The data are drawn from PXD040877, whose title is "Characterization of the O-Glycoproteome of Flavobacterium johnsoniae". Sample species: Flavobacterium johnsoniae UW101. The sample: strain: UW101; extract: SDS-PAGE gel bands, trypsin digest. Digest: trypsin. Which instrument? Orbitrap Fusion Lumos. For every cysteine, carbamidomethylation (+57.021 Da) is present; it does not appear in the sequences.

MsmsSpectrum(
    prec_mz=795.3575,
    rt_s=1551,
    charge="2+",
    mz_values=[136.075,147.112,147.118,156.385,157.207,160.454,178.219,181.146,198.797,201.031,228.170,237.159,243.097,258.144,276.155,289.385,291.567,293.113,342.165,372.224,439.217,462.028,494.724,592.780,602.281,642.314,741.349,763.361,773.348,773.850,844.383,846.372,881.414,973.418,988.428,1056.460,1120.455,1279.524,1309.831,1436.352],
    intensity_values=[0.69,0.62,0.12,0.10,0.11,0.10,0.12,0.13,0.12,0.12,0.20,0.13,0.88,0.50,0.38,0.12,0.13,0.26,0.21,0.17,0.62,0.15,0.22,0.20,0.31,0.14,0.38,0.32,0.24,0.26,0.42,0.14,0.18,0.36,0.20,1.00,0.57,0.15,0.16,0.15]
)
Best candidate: (+26)-TDVKM(ox)EGNAYYEK - 0.85
PTMs: an acetaldehyde adduct on the N-terminus and oxidation on M5; Precursor error: -4.7 ppm; Bond coverage: 9 of 12; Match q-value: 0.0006; Neutral mass: 1588.700 Da; Order not shown by the fragments: T1-D2, G7-A9
Interpreted peaks: 1056.460 -> y9-CH4SO+, 243.097 -> b2+, 136.075 -> Y immonium, 147.112 -> y1+, 439.217 -> y3+, 1120.455 -> y9+, 258.144 -> y2-H2O+, 844.383 -> y7+, 276.155 -> y2+, 973.418 -> y8+, 763.361 -> precursor-CH4SO++, 602.281 -> y4+, 293.113 -> int. YE, 494.724 -> b9++, 342.165 -> b3+, 988.428 -> b9+, 228.170 -> int. VK